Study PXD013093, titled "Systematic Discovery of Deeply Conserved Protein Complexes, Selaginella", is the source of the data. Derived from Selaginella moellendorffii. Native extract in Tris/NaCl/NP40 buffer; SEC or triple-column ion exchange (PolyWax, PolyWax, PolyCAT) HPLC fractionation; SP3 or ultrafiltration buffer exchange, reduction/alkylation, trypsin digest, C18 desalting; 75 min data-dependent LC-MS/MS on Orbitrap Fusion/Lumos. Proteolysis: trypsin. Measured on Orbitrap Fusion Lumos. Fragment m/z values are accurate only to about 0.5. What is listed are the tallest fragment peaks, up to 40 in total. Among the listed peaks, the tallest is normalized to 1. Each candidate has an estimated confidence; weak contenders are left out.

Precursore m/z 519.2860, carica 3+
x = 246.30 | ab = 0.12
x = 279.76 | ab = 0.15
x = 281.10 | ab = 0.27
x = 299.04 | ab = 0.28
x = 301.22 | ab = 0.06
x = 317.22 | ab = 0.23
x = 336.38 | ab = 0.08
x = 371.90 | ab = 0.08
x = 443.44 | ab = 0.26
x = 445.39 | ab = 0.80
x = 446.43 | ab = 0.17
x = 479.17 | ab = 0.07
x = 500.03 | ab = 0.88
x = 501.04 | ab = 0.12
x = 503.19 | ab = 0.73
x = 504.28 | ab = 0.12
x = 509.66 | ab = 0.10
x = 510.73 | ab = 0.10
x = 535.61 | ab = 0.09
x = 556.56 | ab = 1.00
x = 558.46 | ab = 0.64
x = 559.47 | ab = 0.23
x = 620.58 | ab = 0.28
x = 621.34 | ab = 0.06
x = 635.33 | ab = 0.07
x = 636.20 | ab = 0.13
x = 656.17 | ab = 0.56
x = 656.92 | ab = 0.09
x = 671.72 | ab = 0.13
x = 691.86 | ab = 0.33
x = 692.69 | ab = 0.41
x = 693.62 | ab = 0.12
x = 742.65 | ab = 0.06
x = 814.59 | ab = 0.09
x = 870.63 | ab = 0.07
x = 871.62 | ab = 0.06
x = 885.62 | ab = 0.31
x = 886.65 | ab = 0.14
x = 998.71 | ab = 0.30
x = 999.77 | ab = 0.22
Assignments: 556.56 [b10++], 500.03 [b9++], 445.39 [y4], 558.46 [y5], 656.17 [b12++], 691.86 [b13++], 885.62 [b8], 998.71 [b9], 620.58 [b11++], 443.44 [b8++], 317.22 [y3], 559.47 [y5 M+1], 999.77 [b9 M+1], 446.43 [y4 M+1], 279.76 [y5++], 886.65 [b8 M+1], 671.72 [y6], 246.30 [y2], 814.59 [b7], 336.38 [y6++], 371.90 [y7++], 742.65 [y7]
Best candidate: KLQDEAEALIQAAR - 0.99
Error: -0.3 ppm | Intensity explained: 71% | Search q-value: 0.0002 | Precursor neutral mass: 1554.836 Da